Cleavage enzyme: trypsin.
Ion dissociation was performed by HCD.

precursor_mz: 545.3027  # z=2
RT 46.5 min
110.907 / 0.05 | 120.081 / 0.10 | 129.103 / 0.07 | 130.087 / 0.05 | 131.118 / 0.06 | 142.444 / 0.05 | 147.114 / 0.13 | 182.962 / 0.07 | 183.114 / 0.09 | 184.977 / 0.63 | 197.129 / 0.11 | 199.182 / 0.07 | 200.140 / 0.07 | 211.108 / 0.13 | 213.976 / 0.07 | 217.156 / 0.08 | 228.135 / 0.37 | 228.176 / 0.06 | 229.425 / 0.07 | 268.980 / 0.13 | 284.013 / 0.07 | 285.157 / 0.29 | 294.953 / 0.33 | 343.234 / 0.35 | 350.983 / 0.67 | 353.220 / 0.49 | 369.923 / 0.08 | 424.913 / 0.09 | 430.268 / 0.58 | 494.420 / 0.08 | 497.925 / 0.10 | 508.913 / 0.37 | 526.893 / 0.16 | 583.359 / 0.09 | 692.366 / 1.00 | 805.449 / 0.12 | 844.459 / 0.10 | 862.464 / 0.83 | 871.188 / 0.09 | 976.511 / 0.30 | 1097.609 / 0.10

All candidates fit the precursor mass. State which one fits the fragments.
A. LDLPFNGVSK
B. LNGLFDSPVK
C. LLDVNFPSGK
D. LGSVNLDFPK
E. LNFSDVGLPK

B, i.e. LNGLFDSPVK. Ion matches (b and y): 2 for A, 9 for B, 2 for C, 2 for D and 4 for E.

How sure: very high, 99%
Peak annotations: 692.366 (y6); 862.464 (y8); 430.268 (y4); 228.135 (b2); 343.234 (y3); 976.511 (y9); 285.157 (b3); 211.108 (b2-NH3); 147.114 (y1); 805.449 (y7); 197.129 (PV internal); 120.081 (imm. F); 844.459 (y8-H2O); 200.140 (a2); 129.103 (y1-H2O); 130.087 (y1-NH3)